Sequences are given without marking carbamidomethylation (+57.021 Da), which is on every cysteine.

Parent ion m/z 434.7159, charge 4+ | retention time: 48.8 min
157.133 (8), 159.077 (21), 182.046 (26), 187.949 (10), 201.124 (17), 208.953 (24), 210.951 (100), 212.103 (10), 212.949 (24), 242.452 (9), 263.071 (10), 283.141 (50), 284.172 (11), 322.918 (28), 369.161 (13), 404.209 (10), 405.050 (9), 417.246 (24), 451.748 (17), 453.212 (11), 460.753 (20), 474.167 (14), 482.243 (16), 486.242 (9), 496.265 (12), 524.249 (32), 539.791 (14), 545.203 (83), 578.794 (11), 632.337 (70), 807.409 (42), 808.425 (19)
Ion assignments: y2 +HK 284.172 | y7 807.409 | y7^2+ 404.209 | y8^2+ +L 460.753 | y9^2+ +A 496.265 | y10^2+ +S 539.791 | b2 +DM(+15.99) 263.071 | b4 +PN 474.167 | b5 +A 545.203 | y8-H2O^2+ 451.748 | internal PNA 283.141 | internal SDLH 453.212
Rank 1: DM(+15.99)PNALSALSDLHAHK - fairly confident or DMP(+15.99)NALSALSDLHAHK - doubtful
Positional isomers that this scan does not fully resolve.
Calculated mass: 1734.8359 Da
Error: -0.8 ppm
Bonds covered: 8 of 15
Protein's organism: Homo sapiens

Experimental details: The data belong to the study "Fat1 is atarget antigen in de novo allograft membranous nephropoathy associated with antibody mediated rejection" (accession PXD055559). This sample is of Homo sapiens origin. Experimental condition: material: kidney allograft glomeruli (laser-microdissected, FFPE). Digested with trypsin. Acquired on Q Exactive.